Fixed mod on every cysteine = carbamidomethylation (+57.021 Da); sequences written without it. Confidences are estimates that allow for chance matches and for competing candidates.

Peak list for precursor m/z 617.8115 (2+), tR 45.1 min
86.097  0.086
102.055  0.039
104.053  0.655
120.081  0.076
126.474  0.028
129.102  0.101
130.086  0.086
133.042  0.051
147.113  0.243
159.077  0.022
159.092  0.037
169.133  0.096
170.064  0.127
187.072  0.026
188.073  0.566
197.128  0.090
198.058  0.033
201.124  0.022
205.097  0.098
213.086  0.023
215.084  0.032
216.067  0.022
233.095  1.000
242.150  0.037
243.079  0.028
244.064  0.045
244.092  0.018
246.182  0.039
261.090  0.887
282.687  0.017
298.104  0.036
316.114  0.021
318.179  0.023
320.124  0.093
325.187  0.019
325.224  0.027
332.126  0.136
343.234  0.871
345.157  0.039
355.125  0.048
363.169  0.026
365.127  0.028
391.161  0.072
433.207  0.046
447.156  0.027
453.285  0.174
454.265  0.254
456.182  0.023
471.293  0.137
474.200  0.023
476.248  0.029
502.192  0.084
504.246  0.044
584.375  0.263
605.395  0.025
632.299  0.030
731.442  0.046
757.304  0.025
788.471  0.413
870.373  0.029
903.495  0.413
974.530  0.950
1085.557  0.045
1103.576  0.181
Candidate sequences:
  MEADGFIQPVK | confident, 99%
PTMs: none | Explained intensity: 84% | Cleavages seen: 10 of 10 | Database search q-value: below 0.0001 | Source protein: ABC transporter domain-containing protein (SMACR_05099, A0A8S8ZWU8) | Species: Sordaria macrospora | Order not fixed by the main ion series: none
Identified fragments: imm L/I 86.097, imm E 102.055, imm M 104.053, imm F 120.081, y1-H2O 129.102, y1-NH3 130.086, y1 147.113, int AD-CO 159.077, int PV-CO 169.133, int AD 187.072, int PV 197.128, int GF 205.097, a2 233.095, int IQ 242.150, b2-H2O 243.079, int ADG 244.092, y2 246.182, b2 261.090, int EAD-H2O 298.104, int EAD 316.114, int GFI 318.179, int DGF 320.124, int QPV 325.187, y3-H2O 325.224, b3 332.126, y3 343.234, int ADGF 391.161, int DGFI 433.207, b4 447.156, y4-H2O 453.285, y4-NH3 454.265, y4 471.293, y5 584.375, y6 731.442, y7 788.471, y8 903.495, y9 974.530, y10-H2O 1085.557, y10 1103.576

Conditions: The sample material stems from Sordaria macrospora. Sample details: strain: R19027 (wild type); genotype: wild type; genome: PRJNA391581; material: mycelium; time: 7 days; medium: BMM liquid medium; method: trypsin digestion, pH 8. Proteolysis: trypsin.